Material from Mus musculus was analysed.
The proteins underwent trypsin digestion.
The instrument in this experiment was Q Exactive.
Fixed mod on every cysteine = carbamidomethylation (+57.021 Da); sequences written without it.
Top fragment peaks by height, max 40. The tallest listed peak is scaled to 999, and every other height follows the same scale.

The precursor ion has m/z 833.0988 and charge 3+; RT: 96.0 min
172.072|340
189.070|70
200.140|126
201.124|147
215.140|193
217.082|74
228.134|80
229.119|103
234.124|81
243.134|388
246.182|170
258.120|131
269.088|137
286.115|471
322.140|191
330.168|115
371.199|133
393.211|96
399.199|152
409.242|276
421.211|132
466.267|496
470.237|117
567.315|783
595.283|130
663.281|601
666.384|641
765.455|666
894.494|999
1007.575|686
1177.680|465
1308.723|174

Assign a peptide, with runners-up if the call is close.
GNNIASELENFMGLIEVVTGYVK (99%)

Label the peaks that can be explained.
172.072 [b2], 189.070 [internal-MG], 200.140 [internal-NI-28], 201.124 [internal-VT], 215.140 [internal-EL-28], 217.082 [internal-SE], 228.134 [internal-NI], 229.119 [internal-EV], 243.134 [internal-EL], 246.182 [y2], 258.120 [a3], 269.088 [b3-17], 286.115 [b3], 322.140 [internal-TGY], 330.168 [internal-SEL], 399.199 [b4], 409.242 [y3], 421.211 [internal-VTGY], 466.267 [y4], 470.237 [b5], 567.315 [y5], 666.384 [y6], 765.455 [y7], 894.494 [y8], 1007.575 [y9], 1177.680 [y11], 1308.723 [y12]

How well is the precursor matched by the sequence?
Calculated m/z: 833.0930; error: +7.0 ppm.

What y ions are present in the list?
y2, y3, y4, y5, y6, y7, y8, y9, y11 and y12.